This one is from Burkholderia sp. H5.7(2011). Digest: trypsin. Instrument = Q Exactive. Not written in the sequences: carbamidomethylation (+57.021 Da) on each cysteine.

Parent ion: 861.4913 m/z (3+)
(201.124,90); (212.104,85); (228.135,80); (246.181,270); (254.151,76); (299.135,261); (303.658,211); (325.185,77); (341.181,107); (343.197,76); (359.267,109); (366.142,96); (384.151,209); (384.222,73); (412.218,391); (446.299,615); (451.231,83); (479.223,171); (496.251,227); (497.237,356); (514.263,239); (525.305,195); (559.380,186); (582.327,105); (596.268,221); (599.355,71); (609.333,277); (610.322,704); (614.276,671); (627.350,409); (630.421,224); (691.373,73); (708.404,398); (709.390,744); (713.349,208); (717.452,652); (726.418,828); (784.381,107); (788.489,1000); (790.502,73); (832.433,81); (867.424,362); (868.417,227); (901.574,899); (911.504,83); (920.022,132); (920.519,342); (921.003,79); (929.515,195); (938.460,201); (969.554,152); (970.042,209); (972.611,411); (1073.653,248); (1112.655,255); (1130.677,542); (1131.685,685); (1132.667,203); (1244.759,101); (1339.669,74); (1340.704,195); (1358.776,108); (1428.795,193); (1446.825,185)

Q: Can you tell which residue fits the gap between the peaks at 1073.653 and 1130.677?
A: gap=57.024; residue=glycine (G); residue mass=57.021

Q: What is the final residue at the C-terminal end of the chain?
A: K (lysine).

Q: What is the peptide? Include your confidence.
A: QGNTLIVPSNLSDLGTAIASALSIVK
Confidence in the match: 0.99

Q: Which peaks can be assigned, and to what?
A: internal LS (201.12) | internal NL (228.14) | y2 (246.18) | internal PSN (299.14) | internal LGTA (343.20) | y3 (359.27) | b4-NH3 (384.15) | internal PSNL (412.22) | y4 (446.30) | b5-H2O (496.25) | b5-NH3 (497.24) | b5 (514.26) | y5 (559.38) | a6 (599.36) | b6-H2O (609.33) | b6-NH3 (610.32) | internal PSNLSD (614.28) | b6 (627.35) | y6 (630.42) | b7-H2O (708.40) | b7-NH3 (709.39) | y7 (717.45) | b7 (726.42) | y8 (788.49) | y9 (901.57) | y19-H2O++ (920.02) | y19-NH3++ (920.52) | y20-H2O++ (969.55) | y20-NH3++ (970.04) | y10 (972.61) | y11 (1073.65) | y12-H2O (1112.66) | y12 (1130.68) | y12 iso1 (1131.69) | b13 (1339.67) | y14 (1358.78) | y15-NH3 (1428.80)

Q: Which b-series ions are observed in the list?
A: b5, b6, b7 and b13.